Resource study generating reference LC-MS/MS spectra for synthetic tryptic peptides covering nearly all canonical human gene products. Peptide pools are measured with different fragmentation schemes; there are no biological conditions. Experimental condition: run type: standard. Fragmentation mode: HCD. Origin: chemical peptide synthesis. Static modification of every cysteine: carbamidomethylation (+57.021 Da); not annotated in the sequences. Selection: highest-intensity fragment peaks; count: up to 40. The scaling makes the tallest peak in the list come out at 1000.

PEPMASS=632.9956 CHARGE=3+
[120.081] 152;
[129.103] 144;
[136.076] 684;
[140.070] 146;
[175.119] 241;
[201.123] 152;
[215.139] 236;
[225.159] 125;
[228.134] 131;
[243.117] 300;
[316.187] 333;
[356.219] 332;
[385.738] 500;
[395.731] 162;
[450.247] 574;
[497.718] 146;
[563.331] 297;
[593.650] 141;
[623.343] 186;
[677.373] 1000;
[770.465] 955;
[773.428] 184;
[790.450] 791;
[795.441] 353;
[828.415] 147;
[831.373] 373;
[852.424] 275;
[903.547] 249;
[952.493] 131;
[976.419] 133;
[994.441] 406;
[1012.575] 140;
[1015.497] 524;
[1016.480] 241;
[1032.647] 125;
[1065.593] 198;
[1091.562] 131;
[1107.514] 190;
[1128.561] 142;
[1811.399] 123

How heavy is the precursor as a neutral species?
The value is 1895.965 Da, the product of (m/z − 1.00728) and 3.

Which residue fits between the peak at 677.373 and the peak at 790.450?
Between the peaks lies a gap of 113.077, matching leucine or isoleucine (L/I), for which the residue mass is 113.084.

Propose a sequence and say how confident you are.
#1 LTEETQEYILNLFQR (99%)

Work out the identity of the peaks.
y5 (677.373) | y6 (790.450) | Imm-Y (136.076) | y3 (450.247) | b8 (994.441) | b7 (831.373) | a3 (316.187) | y4 (563.331) | y7 (903.547) | y1 (175.119) | b2 (215.139) | b9 (1107.514) | y6-NH3 (773.428) | y6^2 (395.731) | Imm-F (120.081) | b8-H2O (976.419) | LN internal (228.134)

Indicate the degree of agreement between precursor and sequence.
Using the theoretical m/z of 632.9949, one obtains an error of +1.1 ppm.